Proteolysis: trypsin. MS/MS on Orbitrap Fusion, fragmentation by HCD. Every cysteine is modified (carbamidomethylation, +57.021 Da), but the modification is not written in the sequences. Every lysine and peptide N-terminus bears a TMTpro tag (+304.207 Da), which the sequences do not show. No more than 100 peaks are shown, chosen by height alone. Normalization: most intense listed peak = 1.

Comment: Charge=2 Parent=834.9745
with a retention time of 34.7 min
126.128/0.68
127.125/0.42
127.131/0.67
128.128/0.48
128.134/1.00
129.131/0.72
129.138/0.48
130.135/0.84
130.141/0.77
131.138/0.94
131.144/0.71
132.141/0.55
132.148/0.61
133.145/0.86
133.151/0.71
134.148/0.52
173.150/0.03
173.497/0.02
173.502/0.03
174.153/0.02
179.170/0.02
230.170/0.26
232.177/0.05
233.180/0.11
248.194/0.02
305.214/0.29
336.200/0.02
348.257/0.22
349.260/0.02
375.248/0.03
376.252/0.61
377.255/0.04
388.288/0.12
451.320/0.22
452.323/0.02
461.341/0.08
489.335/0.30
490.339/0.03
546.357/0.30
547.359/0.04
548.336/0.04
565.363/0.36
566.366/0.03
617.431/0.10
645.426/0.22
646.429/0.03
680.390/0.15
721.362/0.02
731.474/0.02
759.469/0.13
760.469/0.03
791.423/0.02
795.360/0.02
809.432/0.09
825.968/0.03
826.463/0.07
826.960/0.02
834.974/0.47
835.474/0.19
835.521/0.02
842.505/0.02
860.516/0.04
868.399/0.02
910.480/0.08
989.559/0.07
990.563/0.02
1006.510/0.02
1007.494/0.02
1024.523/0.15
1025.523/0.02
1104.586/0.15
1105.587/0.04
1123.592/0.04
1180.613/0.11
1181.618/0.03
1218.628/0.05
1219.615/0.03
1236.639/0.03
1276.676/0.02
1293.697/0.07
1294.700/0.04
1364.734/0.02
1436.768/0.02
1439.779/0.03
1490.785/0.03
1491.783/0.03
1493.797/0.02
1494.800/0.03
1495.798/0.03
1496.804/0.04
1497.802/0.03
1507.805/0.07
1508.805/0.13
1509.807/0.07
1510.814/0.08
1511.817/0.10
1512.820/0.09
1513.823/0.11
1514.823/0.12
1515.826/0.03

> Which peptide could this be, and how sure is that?
1) ALGVNTEDNK - secure

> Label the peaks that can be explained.
126.13,reporter
127.13,reporter
127.13,reporter
128.13,reporter
128.13,reporter
129.13,reporter
129.14,reporter
130.14,reporter
130.14,reporter
131.14,reporter
131.14,reporter
132.14,reporter
132.15,reporter
133.15,reporter
133.15,reporter
134.15,reporter
305.21,tag ion
348.26,a1
349.26,a1 iso1
376.25,b1
377.26,b1 iso1
451.32,y1
452.32,y1 iso1
461.34,a2
489.34,b2
490.34,b2 iso1
546.36,b3
547.36,b3 iso1
548.34,y2-NH3
565.36,y2
566.37,y2 iso1
617.43,a4
645.43,b4
646.43,b4 iso1
680.39,y3
731.47,a5
759.47,b5
760.47,b5 iso1
791.42,y4-H2O
809.43,y4
825.97,precursor-H2O(2+)
826.46,precursor-NH3(2+)
826.96,precursor-NH3(2+) iso1
834.97,precursor(2+)
835.47,precursor(2+) iso1
842.51,b6-H2O
860.52,b6
910.48,y5
989.56,b7
990.56,b7 iso1
1006.51,y6-H2O
1007.49,y6-NH3
1024.52,y6
1025.52,y6 iso1
1104.59,b8
1105.59,b8 iso1
1123.59,y7
1180.61,y8
1181.62,y8 iso1
1218.63,b9
1276.68,y9-NH3
1293.70,y9
1294.70,y9 iso1